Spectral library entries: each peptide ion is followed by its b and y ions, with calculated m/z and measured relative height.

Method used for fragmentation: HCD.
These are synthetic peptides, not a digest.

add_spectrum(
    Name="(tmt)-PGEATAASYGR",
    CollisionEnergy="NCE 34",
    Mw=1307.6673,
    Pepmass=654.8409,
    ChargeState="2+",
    mass=[175.119, 232.140, 384.244, 395.204, 482.236, 513.287, 553.273, 584.324, 624.310, 685.372, 725.358, 756.409, 796.395, 827.446, 914.478, 925.437, 982.459, 1134.563],
    intensity=[100, 10, 20, 12, 13, 84, 16, 35, 25, 38, 25, 56, 82, 55, 67, 13, 38, 46],
    ann=["y1+", "y2+", "b2+", "y3+", "y4+", "b3+", "y5+", "b4+", "y6+", "b5+", "y7+", "b6+", "y8+", "b7+", "b8+", "y9+", "y10+", "b10+"]
)

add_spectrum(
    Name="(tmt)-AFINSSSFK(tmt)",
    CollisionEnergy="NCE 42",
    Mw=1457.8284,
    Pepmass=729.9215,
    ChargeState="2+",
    mass=[301.207, 376.276, 448.276, 523.344, 561.360, 610.376, 675.403, 697.408, 762.435, 784.440, 849.467, 898.483, 936.499, 1011.567, 1158.636],
    intensity=[100, 36, 81, 16, 19, 13, 16, 9, 7, 10, 5, 11, 4, 3, 3],
    ann=["b1+", "y1+", "b2+", "y2+", "b3+", "y3+", "b4+", "y4+", "b5+", "y5+", "b6+", "y6+", "b7+", "y7+", "y8+"]
)

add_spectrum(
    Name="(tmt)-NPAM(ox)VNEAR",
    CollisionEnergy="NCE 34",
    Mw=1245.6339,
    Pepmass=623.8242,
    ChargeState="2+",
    mass=[175.119, 246.156, 344.213, 512.303, 659.338, 903.435, 1001.492],
    intensity=[38, 85, 100, 8, 15, 38, 23],
    ann=["y1+", "y2+", "b1+", "b3+", "b4+", "y8+", "b7+"]
)

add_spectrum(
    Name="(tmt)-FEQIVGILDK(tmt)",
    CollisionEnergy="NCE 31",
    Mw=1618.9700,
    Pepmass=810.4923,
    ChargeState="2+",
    mass=[376.276, 377.239, 491.303, 506.281, 604.387, 634.340, 717.471, 747.424, 774.492, 846.492, 873.561, 903.514, 986.645, 1016.598, 1114.703, 1129.682, 1243.746, 1244.709],
    intensity=[100, 21, 17, 32, 30, 40, 7, 51, 61, 55, 52, 15, 20, 27, 16, 14, 19, 69],
    ann=["y1+", "b1+", "y2+", "b2+", "y3+", "b3+", "y4+", "b4+", "y5+", "b5+", "y6+", "b6+", "y7+", "b7+", "y8+", "b8+", "y9+", "b9+"]
)

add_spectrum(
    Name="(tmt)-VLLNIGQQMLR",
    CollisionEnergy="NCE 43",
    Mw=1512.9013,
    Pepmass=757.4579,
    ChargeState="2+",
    mass=[175.119, 288.203, 329.239, 419.243, 442.323, 547.302, 555.407, 669.450, 675.361, 732.382, 782.534, 839.555, 845.466, 959.509, 967.614, 1072.593, 1095.672, 1185.677],
    intensity=[62, 11, 100, 9, 64, 6, 34, 66, 3, 15, 17, 15, 9, 15, 9, 16, 4, 22],
    ann=["y1+", "y2+", "b1+", "y3+", "b2+", "y4+", "b3+", "b4+", "y5+", "y6+", "b5+", "b6+", "y7+", "y8+", "b7+", "y9+", "b8+", "y10+"]
)

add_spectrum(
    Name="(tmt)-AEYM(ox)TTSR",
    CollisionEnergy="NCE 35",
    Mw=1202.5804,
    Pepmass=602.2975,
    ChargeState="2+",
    mass=[175.119, 262.151, 301.207, 363.199, 430.250, 464.246, 740.349, 774.345, 841.396, 903.388, 942.444, 1029.476],
    intensity=[100, 13, 38, 25, 70, 9, 25, 13, 16, 14, 14, 12],
    ann=["y1+", "y2+", "b1+", "y3+", "b2+", "y4+", "b4+", "y6+", "b5+", "y7+", "b6+", "b7+"]
)

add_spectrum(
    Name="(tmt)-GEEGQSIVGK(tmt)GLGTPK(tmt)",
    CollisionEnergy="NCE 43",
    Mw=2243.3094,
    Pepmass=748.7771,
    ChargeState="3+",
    mass=[287.192, 316.202, 376.276, 416.234, 473.328, 545.277, 574.376, 579.884, 602.298, 608.395, 631.398, 657.929, 714.471, 722.414, 730.357, 744.482, 750.925, 757.987, 801.503, 807.467, 817.389, 835.978, 850.527, 886.501, 915.048, 930.473, 1029.541, 1086.563, 1158.761, 1215.782],
    intensity=[15, 12, 24, 28, 100, 23, 6, 3, 13, 9, 16, 5, 3, 6, 22, 5, 9, 2, 12, 4, 30, 4, 2, 2, 1, 15, 10, 4, 2, 3],
    ann=["b1+", "y4++", "y1+", "b2+", "y2+", "b3+", "y3+", "y7++", "b4+", "y8++", "y4+", "y9++", "y10++", "b10++", "b5+", "y5+", "b11++", "y11++", "y6+", "b12++", "b6+", "b13++", "y13++", "b14++", "y14++", "b7+", "b8+", "b9+", "y7+", "y8+"]
)

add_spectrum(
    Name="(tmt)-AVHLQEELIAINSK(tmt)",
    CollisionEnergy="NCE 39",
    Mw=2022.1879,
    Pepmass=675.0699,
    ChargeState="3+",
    mass=[269.171, 301.207, 325.713, 376.276, 389.742, 400.276, 454.264, 463.308, 518.785, 537.335, 575.327, 577.351, 631.869, 650.419, 690.435, 761.472, 778.477, 874.556, 907.520, 987.640, 1036.562, 1149.646],
    intensity=[13, 3, 7, 11, 32, 12, 38, 16, 100, 28, 31, 33, 2, 17, 18, 25, 4, 8, 2, 2, 4, 2],
    ann=["b3++", "b1+", "b4++", "y1+", "b5++", "b2+", "b6++", "y2+", "b7++", "b3+", "b8++", "y3+", "b9++", "b4+", "y4+", "y5+", "b5+", "y6+", "b6+", "y7+", "b7+", "b8+"]
)

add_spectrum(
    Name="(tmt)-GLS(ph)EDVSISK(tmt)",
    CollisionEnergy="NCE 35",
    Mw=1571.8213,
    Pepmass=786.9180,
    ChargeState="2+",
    mass=[287.192, 376.276, 400.276, 463.308, 576.392, 663.424, 696.317, 762.492, 811.344, 877.519, 910.412, 1006.562],
    intensity=[67, 72, 53, 100, 26, 58, 2, 65, 8, 16, 3, 14],
    ann=["b1+", "y1+", "b2+", "y2+", "y3+", "y4+", "b4+", "y5+", "b5+", "y6+", "b6+", "y7+"]
)

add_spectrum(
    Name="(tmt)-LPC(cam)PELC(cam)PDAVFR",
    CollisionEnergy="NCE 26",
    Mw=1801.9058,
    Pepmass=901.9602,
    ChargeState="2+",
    mass=[175.119, 322.187, 343.254, 421.256, 440.307, 492.293, 600.338, 602.295, 682.310, 704.373, 730.837, 826.433, 864.403, 939.517, 977.487, 1099.548, 1203.583, 1311.627, 1363.613, 1382.665, 1460.666, 1481.733, 1628.801],
    intensity=[6, 2, 100, 1, 2, 35, 9, 5, 3, 4, 24, 5, 4, 5, 6, 6, 17, 18, 3, 2, 73, 2, 2],
    ann=["y1+", "y2+", "b1+", "y3+", "b2+", "y4+", "b3+", "y10++", "y11++", "y6+", "y12++", "b5+", "y7+", "b6+", "y8+", "b7+", "y10+", "b9+", "y11+", "b10+", "y12+", "b11+", "b12+"]
)